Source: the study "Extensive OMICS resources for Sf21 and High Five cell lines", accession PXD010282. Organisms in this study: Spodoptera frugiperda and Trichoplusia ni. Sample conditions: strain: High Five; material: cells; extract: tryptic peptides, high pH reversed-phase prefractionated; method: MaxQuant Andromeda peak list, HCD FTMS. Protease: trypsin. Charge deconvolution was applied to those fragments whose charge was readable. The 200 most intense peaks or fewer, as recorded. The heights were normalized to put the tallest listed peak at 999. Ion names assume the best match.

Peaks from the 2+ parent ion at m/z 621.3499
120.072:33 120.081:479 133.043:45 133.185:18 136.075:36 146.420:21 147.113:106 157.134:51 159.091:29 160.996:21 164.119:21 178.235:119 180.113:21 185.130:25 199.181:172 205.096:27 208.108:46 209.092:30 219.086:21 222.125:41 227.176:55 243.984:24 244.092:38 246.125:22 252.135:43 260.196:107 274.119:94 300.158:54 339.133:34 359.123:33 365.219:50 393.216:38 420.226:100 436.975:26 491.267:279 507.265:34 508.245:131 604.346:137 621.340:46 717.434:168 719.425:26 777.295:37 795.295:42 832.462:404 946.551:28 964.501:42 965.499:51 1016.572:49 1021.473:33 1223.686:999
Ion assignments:
  147.113 y1 +K
  260.196 y2 +I
  420.226 y3 +C(+57.02)
  491.267 y4 +A
  604.346 y5 +L
  717.434 y6 +L
  832.462 y7 +D
  1016.572 y9 +AL
  208.108 b2-H2O
  209.092 b2-NH3
  393.216 b4-NH3
  508.245 b5-NH3
  964.501 b9-H2O
  300.158 internal ALD
  133.043 imm C(cam)
  965.499 b9-H2O iso1
Peptide call: QPALDLLAC(+57.02)IK, 0.99
Molecular formula: C55H96N14O16S
Monoisotopic mass: 1240.6849 Da
Precursor mass error: +0.2 ppm
Matched intensity: 39%
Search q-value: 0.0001
Protein: Small ribosomal subunit protein mS29 (LOC113496668, A0A7E5VUE2)
Residues: 74-84
Order not shown by the fragments: Q1-P2, A3-L4